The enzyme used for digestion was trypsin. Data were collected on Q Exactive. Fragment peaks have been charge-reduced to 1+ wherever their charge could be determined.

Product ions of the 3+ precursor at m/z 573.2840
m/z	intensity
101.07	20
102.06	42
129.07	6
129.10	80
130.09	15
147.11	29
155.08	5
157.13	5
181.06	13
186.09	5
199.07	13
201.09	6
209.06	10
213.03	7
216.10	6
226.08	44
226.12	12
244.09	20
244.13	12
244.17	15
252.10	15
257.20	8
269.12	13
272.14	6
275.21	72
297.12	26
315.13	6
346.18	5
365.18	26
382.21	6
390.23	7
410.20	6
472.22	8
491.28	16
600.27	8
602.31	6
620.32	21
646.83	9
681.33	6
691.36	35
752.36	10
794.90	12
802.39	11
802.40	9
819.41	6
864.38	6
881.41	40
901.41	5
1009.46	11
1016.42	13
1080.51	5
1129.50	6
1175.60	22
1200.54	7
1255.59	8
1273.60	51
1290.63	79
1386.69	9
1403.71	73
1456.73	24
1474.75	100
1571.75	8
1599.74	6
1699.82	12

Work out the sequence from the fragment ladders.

Neutral mass 1716.830 Da (precursor m/z 573.2840, 3+).

Series: y; read from: C-terminus; start: water plus a proton (19.018):
y1 147.11: +128.09 = K
y2 275.21: +128.10 = K
y3 390.23: +115.02 = D
y4 491.28: +101.05 = T
y5 620.32: +129.04 = E
y6 691.36: +71.04 = A
y 1175.60: +484.24 = a stretch of undetermined residues
y 1290.63: +115.03 = D
y 1403.71: +113.08 = L/I
y 1474.75: +71.04 = A
From the last y ion up to MH+: 243.09 = a gap that fits D + Q, or E + N, or G + W (order open)

b series | from N-terminus | start H+ (1.007):
b2 244.09: +243.08 = a gap that fits D + Q, or E + N, or G + W (order open)
b3 315.13: +71.04 = A

The steps fix [gap 243.08]ALD[gap 484.24]AETDKK, where a mass stands for residues that they leave open. L = Leu or Ile.

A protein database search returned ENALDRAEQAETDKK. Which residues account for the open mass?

Gap 243.08 -> EN (243.086)
Gap 484.24 -> RAEQ (484.239)
Whole peptide: calculated 1716.828 Da, measured 1716.830.

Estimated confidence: 0.99
Peaks accounted for:
101.07	Q immonium
102.06	a1
129.10	y1-H2O
130.09	y1-NH3
147.11	y1
186.09	int. NA
201.09	int. AE
216.10	a2
226.08	b2-H2O
244.09	b2
244.13	int. DK
257.20	y2-H2O
272.14	int. DR
275.21	y2
297.12	b3-H2O
315.13	b3
346.18	y6(2+)
390.23	y3
410.20	b4-H2O
472.22	int. DRAE
491.28	y4
602.31	y5-H2O
620.32	y5
681.33	b6-H2O
691.36	y6
752.36	b7-H2O
794.90	y14(2+)
802.40	y7-NH3
881.41	b8-H2O
1009.46	b9-H2O
1080.51	b10-H2O
1175.60	y10
1273.60	y11-NH3
1290.63	y11
1386.69	y12-NH3
1403.71	y12
1456.73	y13-H2O
1474.75	y13